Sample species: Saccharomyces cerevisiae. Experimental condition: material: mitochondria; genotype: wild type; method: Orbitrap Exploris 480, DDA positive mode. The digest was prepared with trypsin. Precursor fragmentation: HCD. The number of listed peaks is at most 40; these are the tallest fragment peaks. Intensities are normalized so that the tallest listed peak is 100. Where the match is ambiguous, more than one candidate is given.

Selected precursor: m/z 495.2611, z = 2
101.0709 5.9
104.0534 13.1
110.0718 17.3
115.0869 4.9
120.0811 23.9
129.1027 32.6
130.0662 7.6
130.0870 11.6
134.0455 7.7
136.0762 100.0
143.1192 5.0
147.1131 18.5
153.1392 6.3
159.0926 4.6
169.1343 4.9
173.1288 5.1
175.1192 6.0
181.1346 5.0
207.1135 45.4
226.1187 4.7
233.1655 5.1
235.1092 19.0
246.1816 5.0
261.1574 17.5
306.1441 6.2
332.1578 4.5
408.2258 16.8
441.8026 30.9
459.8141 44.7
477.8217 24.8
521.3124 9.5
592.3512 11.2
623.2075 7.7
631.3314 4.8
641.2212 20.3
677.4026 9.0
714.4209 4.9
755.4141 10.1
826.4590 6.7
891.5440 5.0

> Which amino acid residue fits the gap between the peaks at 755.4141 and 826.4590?
Measured gap 71.0449 versus residue mass 71.0371: a match to alanine (A).

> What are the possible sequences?
YAYAIFNK (confidence 0.99)

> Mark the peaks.
y1 = 147.11, y2 = 261.16, y3 = 408.23, y4 = 521.31, y5 = 592.35, y6 = 755.41, y7 = 826.46, b2 = 235.11, y1-H2O = 129.10, y1-NH3 = 130.09, a2 = 207.11, int(AYA) = 306.14, immonium F = 120.08, immonium Y = 136.08

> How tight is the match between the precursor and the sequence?
Taking 495.2582 as the calculated m/z, the error equals +5.9 ppm.

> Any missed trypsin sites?
None were missed.